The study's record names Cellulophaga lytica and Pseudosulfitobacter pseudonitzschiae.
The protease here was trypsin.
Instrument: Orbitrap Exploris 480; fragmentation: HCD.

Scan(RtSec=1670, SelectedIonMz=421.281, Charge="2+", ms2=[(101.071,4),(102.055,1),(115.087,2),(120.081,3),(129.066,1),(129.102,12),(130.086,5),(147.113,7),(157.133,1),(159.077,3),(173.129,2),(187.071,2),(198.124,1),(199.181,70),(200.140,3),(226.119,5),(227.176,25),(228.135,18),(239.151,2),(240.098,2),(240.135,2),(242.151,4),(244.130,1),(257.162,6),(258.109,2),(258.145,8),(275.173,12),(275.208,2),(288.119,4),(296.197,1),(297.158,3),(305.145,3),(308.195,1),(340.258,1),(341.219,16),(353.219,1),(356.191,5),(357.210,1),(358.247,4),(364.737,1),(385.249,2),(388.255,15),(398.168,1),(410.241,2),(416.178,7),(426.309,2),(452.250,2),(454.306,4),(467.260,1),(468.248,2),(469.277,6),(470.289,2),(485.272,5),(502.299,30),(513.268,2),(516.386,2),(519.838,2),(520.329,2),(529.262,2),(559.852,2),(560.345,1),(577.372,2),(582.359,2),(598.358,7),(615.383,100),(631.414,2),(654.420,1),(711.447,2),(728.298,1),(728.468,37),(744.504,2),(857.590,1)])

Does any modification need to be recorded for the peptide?
No modification to report.

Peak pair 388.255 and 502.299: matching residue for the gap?
A residue mass of 114.043, that of asparagine (N), matches the observed gap of 114.044.

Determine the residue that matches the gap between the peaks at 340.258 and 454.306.
Gap of 114.048 observed, consistent with residue mass 114.043 for asparagine (N).

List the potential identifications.
LLINLQK (99%)

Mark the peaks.
y1	147.113
y2	275.173
y3	388.255
y4	502.299
y5	615.383
y5²⁺	308.195
y6	728.468
y6²⁺	364.737
b2	227.176
b3	340.258
b4	454.306
y1-H2O	129.102
y1-NH3	130.086
y2-H2O	257.162
y2-NH3	258.145
y4-NH3	485.272
y5-NH3	598.358
y6-NH3	711.447
a2	199.181
a4	426.309
int(IN-CO)	200.140
int(IN)	228.135
int(LQ)	242.151
int(LIN)	341.219
int(NLQ)	356.191
int(INLQ)	469.277
Imm-Q	101.071